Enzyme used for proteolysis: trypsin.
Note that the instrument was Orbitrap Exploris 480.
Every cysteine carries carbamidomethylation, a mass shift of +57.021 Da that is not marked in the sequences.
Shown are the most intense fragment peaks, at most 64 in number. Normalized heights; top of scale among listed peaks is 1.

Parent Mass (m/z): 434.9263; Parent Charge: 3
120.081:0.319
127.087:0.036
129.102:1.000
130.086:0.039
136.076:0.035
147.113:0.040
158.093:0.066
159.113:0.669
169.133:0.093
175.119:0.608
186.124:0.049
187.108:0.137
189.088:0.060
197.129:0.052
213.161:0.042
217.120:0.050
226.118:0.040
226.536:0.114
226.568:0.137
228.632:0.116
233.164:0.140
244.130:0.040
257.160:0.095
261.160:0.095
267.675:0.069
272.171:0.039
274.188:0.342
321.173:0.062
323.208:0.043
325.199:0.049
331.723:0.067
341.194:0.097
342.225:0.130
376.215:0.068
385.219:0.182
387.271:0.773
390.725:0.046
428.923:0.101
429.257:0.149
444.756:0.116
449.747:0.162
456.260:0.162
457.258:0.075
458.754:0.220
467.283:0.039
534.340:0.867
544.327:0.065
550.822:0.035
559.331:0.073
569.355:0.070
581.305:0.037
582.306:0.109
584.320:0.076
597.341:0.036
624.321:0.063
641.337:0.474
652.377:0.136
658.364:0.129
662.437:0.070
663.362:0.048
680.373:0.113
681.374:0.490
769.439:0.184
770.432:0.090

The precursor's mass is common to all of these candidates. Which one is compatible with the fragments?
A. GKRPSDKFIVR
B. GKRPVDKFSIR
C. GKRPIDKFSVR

The answer is A. Matched b and y ions per candidate: 15 for A, 4 for B and 6 for C.

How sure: firm
Assignments: 120.08 is Imm-F, 158.09 is y1-NH3, 175.12 is y1, 186.12 is b2, 213.16 is IV internal, 233.16 is FI-CO internal, 244.13 is DK internal, 257.16 is y2-NH3, 261.16 is FI internal, 267.68 is y4^2, 274.19 is y2, 321.17 is b6^2, 323.21 is y5-NH3^2, 325.20 is b3-NH3, 331.72 is y5^2, 341.19 is RPS internal, 342.23 is b3, 376.22 is b7-H2O^2, 385.22 is b7^2, 387.27 is y3, 428.92 is precursor-H2O^3, 429.26 is precursor-NH3^3, 449.75 is b8-H2O^2, 458.75 is b8^2, 534.34 is y4, 550.82 is y9-NH3^2, 559.33 is y9^2, 641.34 is b6, 662.44 is y5, 769.44 is b7